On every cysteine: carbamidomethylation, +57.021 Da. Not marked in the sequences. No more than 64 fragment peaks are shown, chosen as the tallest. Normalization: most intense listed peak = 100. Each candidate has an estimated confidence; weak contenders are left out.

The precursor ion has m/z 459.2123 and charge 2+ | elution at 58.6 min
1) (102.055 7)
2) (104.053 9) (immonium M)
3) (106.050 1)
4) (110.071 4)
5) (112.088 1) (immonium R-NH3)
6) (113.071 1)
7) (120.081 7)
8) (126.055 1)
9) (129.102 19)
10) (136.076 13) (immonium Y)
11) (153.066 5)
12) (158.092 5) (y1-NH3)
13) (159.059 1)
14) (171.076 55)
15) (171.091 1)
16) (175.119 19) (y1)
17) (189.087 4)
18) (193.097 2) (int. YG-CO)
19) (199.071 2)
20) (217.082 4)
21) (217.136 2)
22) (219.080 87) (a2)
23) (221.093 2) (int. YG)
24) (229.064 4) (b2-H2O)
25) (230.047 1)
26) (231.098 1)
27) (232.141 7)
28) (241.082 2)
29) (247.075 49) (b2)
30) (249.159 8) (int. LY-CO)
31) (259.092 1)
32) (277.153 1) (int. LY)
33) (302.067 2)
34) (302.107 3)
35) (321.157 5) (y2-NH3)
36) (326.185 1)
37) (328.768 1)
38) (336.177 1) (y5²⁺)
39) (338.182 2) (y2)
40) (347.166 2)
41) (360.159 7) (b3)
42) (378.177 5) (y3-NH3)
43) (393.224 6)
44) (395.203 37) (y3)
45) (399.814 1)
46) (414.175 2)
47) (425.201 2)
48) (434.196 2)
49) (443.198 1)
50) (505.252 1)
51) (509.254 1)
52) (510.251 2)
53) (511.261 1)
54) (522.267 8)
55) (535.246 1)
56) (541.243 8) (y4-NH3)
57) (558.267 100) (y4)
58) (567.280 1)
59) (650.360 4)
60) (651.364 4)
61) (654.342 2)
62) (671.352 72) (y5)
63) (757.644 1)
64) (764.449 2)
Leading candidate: DMLYGYR
Confidence: very high, 99%
Other contenders: none
Chemical formula: C41H60N10O12S
Calculated mass: 916.4113 Da
Precursor mass error: -1.4 ppm
Intensity explained: 71%
Bonds covered: 5 of 6
Measured neutral mass: 916.410 Da

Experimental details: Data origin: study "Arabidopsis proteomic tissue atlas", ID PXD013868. In terms of species, the sample is from Arabidopsis thaliana. Recorded for this sample: strain: Columbia-0; genotype: wild type. Protease for the digest: trypsin. Acquisition details: instrument Q Exactive HF, fragmentation HCD.